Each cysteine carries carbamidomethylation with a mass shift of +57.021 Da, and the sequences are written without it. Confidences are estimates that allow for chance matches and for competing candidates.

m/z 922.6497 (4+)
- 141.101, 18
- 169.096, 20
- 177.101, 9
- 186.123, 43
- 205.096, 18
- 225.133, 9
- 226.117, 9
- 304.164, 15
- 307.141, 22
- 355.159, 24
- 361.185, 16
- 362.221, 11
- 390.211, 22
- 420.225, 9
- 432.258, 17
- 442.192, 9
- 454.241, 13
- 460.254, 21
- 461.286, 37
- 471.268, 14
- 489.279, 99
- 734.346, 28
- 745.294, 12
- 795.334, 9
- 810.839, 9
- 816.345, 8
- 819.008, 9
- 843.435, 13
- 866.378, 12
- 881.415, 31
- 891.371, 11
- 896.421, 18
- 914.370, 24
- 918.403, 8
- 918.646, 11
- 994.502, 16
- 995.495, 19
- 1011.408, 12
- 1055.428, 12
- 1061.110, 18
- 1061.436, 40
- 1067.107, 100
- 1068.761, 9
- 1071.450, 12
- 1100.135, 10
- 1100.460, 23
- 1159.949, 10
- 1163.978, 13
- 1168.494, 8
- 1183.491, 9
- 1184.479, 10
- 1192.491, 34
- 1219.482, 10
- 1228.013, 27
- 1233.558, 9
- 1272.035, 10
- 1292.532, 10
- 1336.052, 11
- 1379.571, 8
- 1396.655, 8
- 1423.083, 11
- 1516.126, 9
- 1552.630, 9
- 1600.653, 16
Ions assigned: y29^3 (1067.107), b5 (489.279), b2 (186.123), a5 (461.286), y20^2 (1192.491), y7 (881.415), y6 (734.346), y21^2 (1228.013), PAGE internal (355.159), y30^3 13C (1100.460), b4 (390.211), y2 (307.141), b2-NH3 (169.096), GF internal (205.096), KGFV internal (432.258), y8 (994.502), GFV internal (304.164), b5-H2O (471.268), y19^2 (1163.978), b9 (843.435), y23^2 (1336.052), y25^2 (1423.083), y22^2 (1292.532), y30^3 (1100.135), b13 (1233.558), y13^2 (810.839), b3-NH3 (226.117), y21^3 (819.008), y20-H2O^2 (1183.491), PAGES internal (442.192), GF-CO internal (177.101), y20^3 (795.334), b3-H2O (225.133), y3 (420.225), y27^2 (1516.126), y24^2 (1379.571)
Best match: GKGFVPAGESSSEAGGENYKDADECLLFGQEICK and a potassium ion in place of a proton (+37.956 Da), position not fixed by the fragments
Certainty: 0.90
Protein match: Latent-transforming growth factor beta-binding protein 1 (LTBP1, Q14766)
Organism: Homo sapiens
Measured neutral mass: 3686.570 Da

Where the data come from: Organism: Homo sapiens. Conditions of this sample: strain: HEK293T; material: recombinant protein purified from conditioned medium; genotype: wild type; protein: LTBP1. Digestion enzyme: trypsin. Instrument = Q Exactive; fragmentation = HCD.